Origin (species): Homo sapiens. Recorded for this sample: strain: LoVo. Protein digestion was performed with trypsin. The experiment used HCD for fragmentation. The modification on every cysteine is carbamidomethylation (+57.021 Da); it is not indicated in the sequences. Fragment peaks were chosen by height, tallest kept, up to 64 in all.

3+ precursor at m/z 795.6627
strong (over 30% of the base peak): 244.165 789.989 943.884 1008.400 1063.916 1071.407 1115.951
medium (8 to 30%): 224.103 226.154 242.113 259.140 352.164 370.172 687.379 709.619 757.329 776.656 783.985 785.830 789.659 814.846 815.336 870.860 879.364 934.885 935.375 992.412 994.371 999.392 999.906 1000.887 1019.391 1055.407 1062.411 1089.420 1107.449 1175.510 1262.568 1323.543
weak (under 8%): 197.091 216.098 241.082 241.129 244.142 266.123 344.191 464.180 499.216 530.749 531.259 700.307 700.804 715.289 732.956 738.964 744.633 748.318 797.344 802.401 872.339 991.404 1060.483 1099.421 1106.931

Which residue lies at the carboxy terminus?
Lysine, written K.

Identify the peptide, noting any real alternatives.
GPSQEEEDNHSDEEDRASEPK (99%)

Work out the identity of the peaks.
244.165 [y2], 687.379 [y6], 344.191 [y6++], 802.401 [y7], 1060.483 [y9], 530.749 [y9++], 1175.510 [y10], 700.307 [y12++], 757.329 [y13++], 814.846 [y14++], 879.364 [y15++], 943.884 [y16++], 1008.400 [y17++], 715.289 [y18+++], 1115.951 [y19++], 776.656 [y20+++], 242.113 [b3], 370.172 [b4], 499.216 [b5], 1071.407 [b19++], 226.154 [y2-H2O], 748.318 [y13-H2O++], 870.860 [y15-NH3++], 934.885 [y16-H2O++], 935.375 [y16-NH3++], 999.392 [y17-H2O++], 1063.916 [y18-NH3++], 1107.449 [y19-NH3++], 224.103 [b3-H2O], 352.164 [b4-H2O], 1062.411 [b19-H2O++], 789.659 [prec-H2O+++], 789.989 [prec-NH3+++], 216.098 [int. SQ], 700.804 [y12++ 13C]